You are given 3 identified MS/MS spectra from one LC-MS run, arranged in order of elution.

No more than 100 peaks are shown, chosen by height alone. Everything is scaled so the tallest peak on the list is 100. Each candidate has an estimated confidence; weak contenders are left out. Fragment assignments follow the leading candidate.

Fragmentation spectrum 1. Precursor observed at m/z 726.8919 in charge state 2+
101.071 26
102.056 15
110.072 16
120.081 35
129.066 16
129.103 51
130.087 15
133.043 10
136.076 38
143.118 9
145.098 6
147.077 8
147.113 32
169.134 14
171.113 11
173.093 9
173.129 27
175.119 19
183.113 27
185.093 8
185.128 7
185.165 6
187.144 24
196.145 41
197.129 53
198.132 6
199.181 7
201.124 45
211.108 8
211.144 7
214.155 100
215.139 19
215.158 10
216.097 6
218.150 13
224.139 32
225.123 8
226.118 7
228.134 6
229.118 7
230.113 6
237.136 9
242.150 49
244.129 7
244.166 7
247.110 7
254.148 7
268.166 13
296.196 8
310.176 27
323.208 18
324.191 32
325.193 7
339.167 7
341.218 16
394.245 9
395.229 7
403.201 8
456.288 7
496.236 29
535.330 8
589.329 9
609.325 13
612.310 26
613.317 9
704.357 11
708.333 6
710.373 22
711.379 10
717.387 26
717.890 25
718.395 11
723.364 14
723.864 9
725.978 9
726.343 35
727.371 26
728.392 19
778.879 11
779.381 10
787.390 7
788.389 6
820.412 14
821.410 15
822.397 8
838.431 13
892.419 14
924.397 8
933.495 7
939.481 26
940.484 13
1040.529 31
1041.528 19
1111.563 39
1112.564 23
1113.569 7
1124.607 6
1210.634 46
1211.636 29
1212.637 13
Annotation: 214.155 = a2, 197.129 = int. TI-H2O, 129.103 = y1-H2O, 242.150 = b2, 1210.634 = y11, 1111.563 = y10, 136.076 = Imm-Y, 224.139 = b2-H2O, 324.191 = b3-NH3, 147.113 = y1, 1040.529 = y9, 496.236 = y4, 1211.636 = y11 13C, 310.176 = y2, 717.387 = precursor-H2O++, 101.071 = a1, 939.481 = y8, 717.890 = precursor-H2O++ 13C, 187.144 = int. TI-CO, 1112.564 = y10 13C, 710.373 = y6, 1041.528 = y9 13C, 215.139 = int. TI, 323.208 = b3-H2O, 341.218 = b3, 130.087 = y1-NH3, 821.410 = y7-NH3, 102.056 = Imm-E, 609.325 = y5, 838.431 = y7, 940.484 = y8 13C, 1212.637 = y11 13C2, 171.113 = int. VA, 718.395 = precursor-H2O++ 13C2, 215.158 = a2 13C, 711.379 = y6 13C, 394.245 = b4-H2O, 173.093 = int. AT, 143.118 = int. VA-CO, 225.123 = b2-NH3, 1113.569 = y10 13C2, 395.229 = b4-NH3, 325.193 = b3-NH3 13C, 230.113 = int. TQ, 198.132 = int. TI-H2O 13C, 145.098 = int. AT-CO
Peptide: QIVATTQTIGEYK with an M+1 precursor, probability 99%
PTMs: none
Order taken from the database: Q1-I2, G10-E11

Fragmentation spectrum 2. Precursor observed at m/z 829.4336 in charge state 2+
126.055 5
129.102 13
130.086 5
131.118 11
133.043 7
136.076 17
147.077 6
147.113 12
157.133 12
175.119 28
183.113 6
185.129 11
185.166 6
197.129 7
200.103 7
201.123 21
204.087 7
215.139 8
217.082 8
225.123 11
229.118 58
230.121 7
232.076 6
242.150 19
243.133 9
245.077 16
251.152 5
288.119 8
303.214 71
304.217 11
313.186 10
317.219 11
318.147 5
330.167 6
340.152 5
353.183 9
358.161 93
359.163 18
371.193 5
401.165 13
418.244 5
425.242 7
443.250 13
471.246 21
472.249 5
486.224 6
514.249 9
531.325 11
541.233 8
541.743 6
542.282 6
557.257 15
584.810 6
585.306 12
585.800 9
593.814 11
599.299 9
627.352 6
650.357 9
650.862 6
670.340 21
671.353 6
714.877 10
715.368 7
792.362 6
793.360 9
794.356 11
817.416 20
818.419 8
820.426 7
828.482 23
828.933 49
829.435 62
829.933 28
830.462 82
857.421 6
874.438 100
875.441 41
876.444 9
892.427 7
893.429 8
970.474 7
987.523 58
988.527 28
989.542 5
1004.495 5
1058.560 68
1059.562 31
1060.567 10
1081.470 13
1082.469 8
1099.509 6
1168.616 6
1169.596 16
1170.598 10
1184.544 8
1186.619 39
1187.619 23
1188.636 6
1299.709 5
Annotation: 874.438 = y8, 358.161 = b3, 303.214 = y2, 1058.560 = y10, 829.435 = precursor++ 13C, 987.523 = y9, 229.118 = b2, 828.933 = precursor++, 875.441 = y8 13C, 1186.619 = y11, 1059.562 = y10 13C, 829.933 = precursor++ 13C2, 175.119 = y1, 988.527 = y9 13C, 1187.619 = y11 13C, 471.246 = b4, 201.123 = a2, 670.340 = b6, 817.416 = y7, 242.150 = int. IQ, 359.163 = b3 13C, 245.077 = int. DE, 1169.596 = y11-NH3, 443.250 = a4, 157.133 = int. AL-CO, 585.306 = y11-NH3++, 593.814 = y11++, 225.123 = int. EI-H2O, 531.325 = y4, 304.217 = y2 13C, 185.129 = int. AL, 313.186 = int. IQA, 1060.567 = y10 13C2, 1170.598 = y11-NH3 13C, 714.877 = y13++, 650.357 = y12++, 353.183 = int. EIQ-H2O, 876.444 = y8 13C2, 243.133 = int. EI, 599.299 = b5, 217.082 = int. DE-CO, 818.419 = y7 13C, 215.139 = int. EI-CO, 200.103 = int. QA, 230.121 = b2 13C, 820.426 = precursor-NH3++, 584.810 = y11-H2O++, 857.421 = y8-NH3, 650.862 = y12++ 13C, 330.167 = a3, 1168.616 = y11-H2O, 371.193 = int. EIQ, 472.249 = b4 13C, 1299.709 = y12, 340.152 = b3-H2O, 418.244 = y3
Peptide: LDEIQALGGNDLDKR with an M+1 precursor, probability 99%
PTMs: none
Order taken from the database: L1-D2, G9-D11

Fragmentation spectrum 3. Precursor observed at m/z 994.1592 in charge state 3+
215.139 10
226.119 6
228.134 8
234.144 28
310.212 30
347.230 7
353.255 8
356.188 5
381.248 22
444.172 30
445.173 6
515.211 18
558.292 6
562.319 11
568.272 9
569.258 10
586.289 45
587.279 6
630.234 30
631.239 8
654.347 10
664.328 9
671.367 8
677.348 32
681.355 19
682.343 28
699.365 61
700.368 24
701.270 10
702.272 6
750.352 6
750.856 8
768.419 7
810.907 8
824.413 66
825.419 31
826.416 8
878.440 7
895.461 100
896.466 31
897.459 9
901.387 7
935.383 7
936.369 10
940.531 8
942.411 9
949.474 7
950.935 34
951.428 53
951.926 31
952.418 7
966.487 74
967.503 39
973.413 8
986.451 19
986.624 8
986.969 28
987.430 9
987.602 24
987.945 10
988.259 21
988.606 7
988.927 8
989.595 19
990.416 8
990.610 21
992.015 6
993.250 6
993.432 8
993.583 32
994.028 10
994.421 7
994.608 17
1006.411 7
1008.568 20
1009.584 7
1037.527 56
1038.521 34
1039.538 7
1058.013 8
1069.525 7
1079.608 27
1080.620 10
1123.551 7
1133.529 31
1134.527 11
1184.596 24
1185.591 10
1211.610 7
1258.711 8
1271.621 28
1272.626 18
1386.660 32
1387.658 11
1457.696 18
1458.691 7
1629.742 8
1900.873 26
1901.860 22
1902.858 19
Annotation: 895.461 = y8, 966.487 = y9, 824.413 = y7, 699.365 = b6, 1037.527 = y10, 951.428 = y19++ 13C, 586.289 = b5, 950.935 = y19++, 1386.660 = y13, 677.348 = y6, 951.926 = y19++ 13C2, 896.466 = y8 13C, 825.419 = y7 13C, 310.212 = int. IPV, 444.172 = int. PSSGD, 682.343 = b6-NH3, 1271.621 = y12, 234.144 = y2, 1079.608 = b10, 1900.873 = y19, 1184.596 = y11, 700.368 = b6 13C, 381.248 = int. PVIA, 1008.568 = b9, 986.451 = y20++, 681.355 = b6-H2O, 515.211 = int. PSSGDA, 1272.626 = y12 13C, 1457.696 = y14, 562.319 = y5, 1387.658 = y13 13C, 1185.591 = y11 13C, 1080.620 = b10 13C, 215.139 = b2, 569.258 = b5-NH3, 568.272 = b5-H2O, 942.411 = y19-NH3++, 228.134 = int. NI, 826.416 = y7 13C2, 1629.742 = y16, 1458.691 = y14 13C, 949.474 = y9-NH3, 878.440 = y8-NH3, 347.230 = y3, 558.292 = a5, 445.173 = int. PSSGD 13C
Peptide: LTEQNIPVIAPSSGDADSFAAAFDNTLSK with an M+1 precursor, probability 99%
PTMs: none
Order taken from the database: L1-T2, E3-N5, P7-I9, P11-S13, G14-D15, N25-T26, S28-K29

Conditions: The sample was sourced from Giardia lamblia ATCC 50803. The sample: material: trophozoite cells; medium: TYI-S-33; strain: WB-C6; genotype: parental, metronidazole sensitive. Enzyme used for proteolysis: trypsin. Spectra were acquired by HCD fragmentation; the instrument was Q Exactive Plus.